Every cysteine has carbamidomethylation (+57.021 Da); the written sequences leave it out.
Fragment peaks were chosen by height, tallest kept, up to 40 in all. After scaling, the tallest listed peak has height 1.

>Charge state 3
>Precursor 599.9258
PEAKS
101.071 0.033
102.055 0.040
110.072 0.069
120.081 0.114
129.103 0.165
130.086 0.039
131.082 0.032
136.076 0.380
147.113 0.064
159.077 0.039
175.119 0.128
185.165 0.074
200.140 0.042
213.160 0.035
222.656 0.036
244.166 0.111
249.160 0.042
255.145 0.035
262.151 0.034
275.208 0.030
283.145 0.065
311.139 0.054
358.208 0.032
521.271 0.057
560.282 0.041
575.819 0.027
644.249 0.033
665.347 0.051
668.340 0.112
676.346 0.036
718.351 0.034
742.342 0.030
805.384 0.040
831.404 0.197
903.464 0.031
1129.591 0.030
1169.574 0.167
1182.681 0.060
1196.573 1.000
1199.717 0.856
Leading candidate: DKDESSM[+15.9949]SAYFYNPK
P(correct): 0.90
Mods: oxidation on M7
Monoisotopic mass: 1796.7563 Da
Precursor mass error: -0.4 ppm
Matched intensity: 30%
Bonds covered: 6 of 14
Protein match: Tryparedoxin, putative (Tb03.48K5.910, Q582M8)
Position in protein: 79-93
Organism: Trypanosoma brucei
Precursor neutral mass: 1796.756 Da
Peaks accounted for: {"y1": 147.113, "y2": 244.166, "y3": 358.208, "y4": 521.271, "y5": 668.340, "y6": 831.404, "y1-H2O": 129.103, "y1-NH3": 130.086, "b6-H2O": 644.249, "imm E": 102.055, "imm F": 120.081, "imm Y": 136.076}

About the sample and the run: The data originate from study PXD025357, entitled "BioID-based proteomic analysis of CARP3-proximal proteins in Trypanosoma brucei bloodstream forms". The biological source of the sample is Trypanosoma brucei. Conditions of this sample: material: cells; time: bloodstream form. Digestion of the proteins employed trypsin. Instrument used: Q Exactive. Multiply charged fragments may be listed at their singly charged m/z, since the data were charge-deconvoluted.